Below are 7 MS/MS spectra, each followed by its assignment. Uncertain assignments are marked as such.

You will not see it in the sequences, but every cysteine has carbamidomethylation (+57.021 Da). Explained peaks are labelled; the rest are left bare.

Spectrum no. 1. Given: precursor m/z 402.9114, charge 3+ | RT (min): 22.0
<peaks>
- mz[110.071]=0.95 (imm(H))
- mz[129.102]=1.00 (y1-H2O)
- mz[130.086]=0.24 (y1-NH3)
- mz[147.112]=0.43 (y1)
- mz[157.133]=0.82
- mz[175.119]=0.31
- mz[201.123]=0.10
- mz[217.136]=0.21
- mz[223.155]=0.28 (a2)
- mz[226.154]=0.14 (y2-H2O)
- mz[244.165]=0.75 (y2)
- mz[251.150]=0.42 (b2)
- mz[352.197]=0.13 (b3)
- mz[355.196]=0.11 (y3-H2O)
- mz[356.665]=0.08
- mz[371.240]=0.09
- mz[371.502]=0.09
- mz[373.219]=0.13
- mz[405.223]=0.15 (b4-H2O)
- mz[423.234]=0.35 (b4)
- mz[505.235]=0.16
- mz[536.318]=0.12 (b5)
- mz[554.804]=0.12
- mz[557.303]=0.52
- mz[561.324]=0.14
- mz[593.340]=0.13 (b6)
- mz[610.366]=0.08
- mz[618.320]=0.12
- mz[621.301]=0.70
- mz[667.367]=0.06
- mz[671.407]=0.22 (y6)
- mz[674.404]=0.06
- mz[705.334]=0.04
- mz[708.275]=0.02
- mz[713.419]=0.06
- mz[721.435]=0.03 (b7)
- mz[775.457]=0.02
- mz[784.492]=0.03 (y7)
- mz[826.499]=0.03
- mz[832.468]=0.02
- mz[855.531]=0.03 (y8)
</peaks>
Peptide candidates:
1) HLTALGKLEPK (confidence 99%)
PTMs: none
Elemental formula: C55H95N15O15
Calculated monoisotopic mass: 1205.7132 Da
Intensity explained: 58%
Backbone bonds with an ion: 8 of 10
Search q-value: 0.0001
Precursor neutral mass: 1205.712 Da

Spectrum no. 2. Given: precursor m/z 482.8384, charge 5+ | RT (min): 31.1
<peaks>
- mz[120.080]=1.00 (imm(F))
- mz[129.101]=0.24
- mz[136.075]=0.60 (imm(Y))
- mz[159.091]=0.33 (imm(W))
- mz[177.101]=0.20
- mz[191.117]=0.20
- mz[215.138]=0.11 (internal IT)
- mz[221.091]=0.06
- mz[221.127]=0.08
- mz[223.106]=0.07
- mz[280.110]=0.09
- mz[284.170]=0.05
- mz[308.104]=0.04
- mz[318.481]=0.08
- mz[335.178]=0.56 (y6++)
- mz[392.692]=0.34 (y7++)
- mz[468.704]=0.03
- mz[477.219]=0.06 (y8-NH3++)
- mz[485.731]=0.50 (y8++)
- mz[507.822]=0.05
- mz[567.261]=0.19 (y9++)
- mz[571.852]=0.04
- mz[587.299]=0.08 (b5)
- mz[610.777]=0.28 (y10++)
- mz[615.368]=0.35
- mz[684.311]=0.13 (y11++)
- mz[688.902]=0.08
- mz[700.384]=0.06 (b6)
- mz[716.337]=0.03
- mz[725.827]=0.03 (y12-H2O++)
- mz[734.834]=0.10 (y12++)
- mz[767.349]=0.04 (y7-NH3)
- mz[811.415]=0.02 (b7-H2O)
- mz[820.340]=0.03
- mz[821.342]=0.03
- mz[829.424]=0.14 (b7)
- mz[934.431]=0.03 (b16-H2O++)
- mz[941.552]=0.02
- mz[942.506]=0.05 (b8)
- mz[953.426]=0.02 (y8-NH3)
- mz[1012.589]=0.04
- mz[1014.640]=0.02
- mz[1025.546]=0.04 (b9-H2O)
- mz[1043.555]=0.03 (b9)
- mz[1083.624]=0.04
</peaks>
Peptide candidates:
1) IKSEEIEITFSYWDGSGHRR (confidence 98%)
PTMs: none
Elemental formula: C107H160N30O34
Calculated monoisotopic mass: 2409.1713 Da
Intensity explained: 72%
Backbone bonds with an ion: 10 of 19
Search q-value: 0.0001
Precursor neutral mass: 2409.156 Da

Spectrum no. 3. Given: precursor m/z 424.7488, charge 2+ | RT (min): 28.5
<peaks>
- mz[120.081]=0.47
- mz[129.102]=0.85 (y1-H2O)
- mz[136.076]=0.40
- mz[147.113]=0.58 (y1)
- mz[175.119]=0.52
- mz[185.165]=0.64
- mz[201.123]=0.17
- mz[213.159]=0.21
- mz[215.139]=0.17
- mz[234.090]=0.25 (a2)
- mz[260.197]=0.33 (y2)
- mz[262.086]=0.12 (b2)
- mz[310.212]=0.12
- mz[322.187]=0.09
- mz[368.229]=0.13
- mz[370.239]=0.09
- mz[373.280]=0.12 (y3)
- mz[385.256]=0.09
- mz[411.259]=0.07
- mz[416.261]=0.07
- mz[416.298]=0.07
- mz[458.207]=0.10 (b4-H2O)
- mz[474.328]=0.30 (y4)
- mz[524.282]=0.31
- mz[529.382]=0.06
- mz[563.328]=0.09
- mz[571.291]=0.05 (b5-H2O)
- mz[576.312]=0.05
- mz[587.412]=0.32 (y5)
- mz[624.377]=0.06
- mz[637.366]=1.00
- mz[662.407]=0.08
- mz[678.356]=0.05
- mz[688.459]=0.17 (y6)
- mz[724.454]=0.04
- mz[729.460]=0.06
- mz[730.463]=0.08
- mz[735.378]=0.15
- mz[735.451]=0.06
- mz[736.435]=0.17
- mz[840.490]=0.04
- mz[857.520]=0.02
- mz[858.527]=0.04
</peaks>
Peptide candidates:
1) CTLTLLK (confidence 99%)
PTMs: only the fixed ones
Elemental formula: C37H69N9O11S
Calculated monoisotopic mass: 847.4837 Da
Intensity explained: 36%
Backbone bonds with an ion: 6 of 6
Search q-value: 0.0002
Precursor neutral mass: 847.483 Da

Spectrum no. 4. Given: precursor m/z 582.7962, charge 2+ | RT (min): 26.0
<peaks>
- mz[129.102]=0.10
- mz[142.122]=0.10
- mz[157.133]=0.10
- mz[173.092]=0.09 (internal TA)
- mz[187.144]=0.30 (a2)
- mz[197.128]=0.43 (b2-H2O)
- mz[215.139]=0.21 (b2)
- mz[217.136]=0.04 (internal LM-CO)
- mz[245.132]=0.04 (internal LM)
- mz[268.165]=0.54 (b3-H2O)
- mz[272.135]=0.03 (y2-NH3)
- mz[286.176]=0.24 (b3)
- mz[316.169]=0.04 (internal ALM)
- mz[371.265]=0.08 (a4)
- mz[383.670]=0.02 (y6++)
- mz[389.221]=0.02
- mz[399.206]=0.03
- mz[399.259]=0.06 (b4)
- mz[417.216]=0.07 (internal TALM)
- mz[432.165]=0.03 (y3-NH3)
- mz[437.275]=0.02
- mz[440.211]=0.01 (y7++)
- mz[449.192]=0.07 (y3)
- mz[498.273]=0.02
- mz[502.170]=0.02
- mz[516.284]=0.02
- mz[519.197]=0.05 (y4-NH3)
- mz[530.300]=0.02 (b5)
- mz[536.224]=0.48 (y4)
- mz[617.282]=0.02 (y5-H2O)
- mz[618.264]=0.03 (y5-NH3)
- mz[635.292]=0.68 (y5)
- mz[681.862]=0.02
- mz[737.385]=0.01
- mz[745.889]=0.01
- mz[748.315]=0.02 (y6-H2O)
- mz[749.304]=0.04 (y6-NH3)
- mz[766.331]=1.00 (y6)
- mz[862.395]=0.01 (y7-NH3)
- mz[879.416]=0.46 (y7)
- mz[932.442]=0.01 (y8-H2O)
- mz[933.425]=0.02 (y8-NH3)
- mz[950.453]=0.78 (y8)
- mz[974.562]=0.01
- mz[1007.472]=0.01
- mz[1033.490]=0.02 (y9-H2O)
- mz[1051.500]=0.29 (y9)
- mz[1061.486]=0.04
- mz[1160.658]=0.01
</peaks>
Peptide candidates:
1) ITALMVSCNR (confidence 99%)
PTMs: only the fixed ones
Elemental formula: C47H85N15O15S2
Calculated monoisotopic mass: 1163.5791 Da
Intensity explained: 92%
Backbone bonds with an ion: 7 of 9
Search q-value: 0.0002
Precursor neutral mass: 1163.578 Da

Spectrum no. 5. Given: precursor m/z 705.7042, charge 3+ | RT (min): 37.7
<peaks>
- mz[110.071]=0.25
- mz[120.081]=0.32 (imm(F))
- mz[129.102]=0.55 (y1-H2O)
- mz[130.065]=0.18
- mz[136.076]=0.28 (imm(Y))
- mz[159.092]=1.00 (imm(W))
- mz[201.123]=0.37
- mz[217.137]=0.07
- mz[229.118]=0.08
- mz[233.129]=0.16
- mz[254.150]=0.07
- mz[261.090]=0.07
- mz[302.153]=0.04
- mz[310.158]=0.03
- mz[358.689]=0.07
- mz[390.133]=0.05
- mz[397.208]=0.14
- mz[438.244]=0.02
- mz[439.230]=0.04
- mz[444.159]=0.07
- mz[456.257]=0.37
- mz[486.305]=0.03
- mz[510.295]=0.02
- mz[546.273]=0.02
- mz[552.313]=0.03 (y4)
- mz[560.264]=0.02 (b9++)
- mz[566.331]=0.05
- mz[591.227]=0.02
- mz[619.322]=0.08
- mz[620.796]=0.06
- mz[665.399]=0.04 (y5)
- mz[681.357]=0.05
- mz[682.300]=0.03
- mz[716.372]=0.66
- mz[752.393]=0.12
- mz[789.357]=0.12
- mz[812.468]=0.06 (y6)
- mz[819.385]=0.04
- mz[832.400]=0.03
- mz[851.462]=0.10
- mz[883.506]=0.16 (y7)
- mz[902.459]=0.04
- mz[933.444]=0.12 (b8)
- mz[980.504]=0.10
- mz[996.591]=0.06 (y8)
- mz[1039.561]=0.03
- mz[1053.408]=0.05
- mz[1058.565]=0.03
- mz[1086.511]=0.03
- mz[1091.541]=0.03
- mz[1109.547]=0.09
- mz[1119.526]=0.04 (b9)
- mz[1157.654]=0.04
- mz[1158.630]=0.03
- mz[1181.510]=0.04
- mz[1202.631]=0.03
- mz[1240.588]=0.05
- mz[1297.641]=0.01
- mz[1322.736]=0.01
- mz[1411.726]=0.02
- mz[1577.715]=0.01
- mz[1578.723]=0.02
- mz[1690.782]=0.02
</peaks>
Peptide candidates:
1) KYQQDGVNWLAFLNKYK (confidence 90%)
PTMs: none
Elemental formula: C100H147N25O26
Calculated monoisotopic mass: 2114.0949 Da
Intensity explained: 39%
Backbone bonds with an ion: 6 of 16
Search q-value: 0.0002
Precursor neutral mass: 2114.091 Da

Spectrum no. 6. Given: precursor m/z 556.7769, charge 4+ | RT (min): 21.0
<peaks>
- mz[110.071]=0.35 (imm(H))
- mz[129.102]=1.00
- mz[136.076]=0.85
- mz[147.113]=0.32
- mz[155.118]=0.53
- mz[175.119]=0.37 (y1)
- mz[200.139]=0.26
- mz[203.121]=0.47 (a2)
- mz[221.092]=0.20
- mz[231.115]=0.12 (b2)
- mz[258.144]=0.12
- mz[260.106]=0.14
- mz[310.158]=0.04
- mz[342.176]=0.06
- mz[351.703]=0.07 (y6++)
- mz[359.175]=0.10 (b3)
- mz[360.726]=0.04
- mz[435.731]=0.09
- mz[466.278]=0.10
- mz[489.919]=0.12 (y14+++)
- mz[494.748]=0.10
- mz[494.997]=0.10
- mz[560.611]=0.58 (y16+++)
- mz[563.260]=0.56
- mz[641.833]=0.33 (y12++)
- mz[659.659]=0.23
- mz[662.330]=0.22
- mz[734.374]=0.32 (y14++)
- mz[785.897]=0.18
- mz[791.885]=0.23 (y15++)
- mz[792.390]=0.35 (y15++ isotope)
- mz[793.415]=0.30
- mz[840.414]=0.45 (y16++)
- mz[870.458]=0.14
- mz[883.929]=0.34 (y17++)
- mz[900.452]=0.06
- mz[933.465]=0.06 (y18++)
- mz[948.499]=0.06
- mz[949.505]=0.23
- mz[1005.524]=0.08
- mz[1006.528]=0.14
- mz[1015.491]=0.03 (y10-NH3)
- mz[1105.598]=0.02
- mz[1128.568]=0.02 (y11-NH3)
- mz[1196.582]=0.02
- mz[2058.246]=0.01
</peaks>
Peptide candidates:
1) VMQVSPDGQHLASGDRSGNLR (confidence 90%)
PTMs: none
Elemental formula: C90H150N32O32S
Calculated monoisotopic mass: 2223.0815 Da
Intensity explained: 41%
Backbone bonds with an ion: 9 of 20
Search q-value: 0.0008
Precursor neutral mass: 2223.078 Da

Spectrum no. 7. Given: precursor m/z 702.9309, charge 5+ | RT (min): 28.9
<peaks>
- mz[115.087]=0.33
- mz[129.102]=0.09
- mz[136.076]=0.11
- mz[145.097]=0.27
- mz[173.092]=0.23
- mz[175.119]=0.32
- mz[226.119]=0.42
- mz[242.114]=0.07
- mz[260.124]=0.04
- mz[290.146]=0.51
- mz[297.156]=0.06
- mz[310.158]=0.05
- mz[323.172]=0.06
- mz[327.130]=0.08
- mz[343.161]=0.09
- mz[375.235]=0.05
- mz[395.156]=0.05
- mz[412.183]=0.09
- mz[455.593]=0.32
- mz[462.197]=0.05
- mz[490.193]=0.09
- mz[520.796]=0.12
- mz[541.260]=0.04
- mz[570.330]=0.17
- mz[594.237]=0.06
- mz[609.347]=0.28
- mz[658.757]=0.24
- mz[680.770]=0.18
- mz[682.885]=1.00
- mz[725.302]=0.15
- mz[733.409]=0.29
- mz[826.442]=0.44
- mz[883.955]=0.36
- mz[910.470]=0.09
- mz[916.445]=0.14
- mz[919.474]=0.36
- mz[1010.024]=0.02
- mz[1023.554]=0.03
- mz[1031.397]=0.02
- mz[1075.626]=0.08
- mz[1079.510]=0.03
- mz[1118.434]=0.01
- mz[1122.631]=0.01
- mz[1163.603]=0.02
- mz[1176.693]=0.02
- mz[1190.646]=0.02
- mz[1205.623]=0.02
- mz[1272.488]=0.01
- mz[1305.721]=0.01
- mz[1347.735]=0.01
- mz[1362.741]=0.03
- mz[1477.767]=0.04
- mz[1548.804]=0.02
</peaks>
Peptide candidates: no peptide assigned
Precursor neutral mass: 3509.618 Da

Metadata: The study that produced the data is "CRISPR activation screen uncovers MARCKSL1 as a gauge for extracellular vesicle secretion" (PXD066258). Taxon: Homo sapiens. The study asks how cells balance plasma membrane budding and late endosome fusion in extracellular vesicle release, following up a CRISPRa screen that identified MARCKSL1 as a regulator of CD63 surface display. These runs are gel bands from TurboID proximity biotinylation pull-downs used to find MARCKSL1 interaction partners in human cells. TurboID streptavidin pull-down gel bands; reduction, alkylation, in-gel trypsin digestion. The protein sample was treated with trypsin for digestion. The spectra were recorded with HCD fragmentation.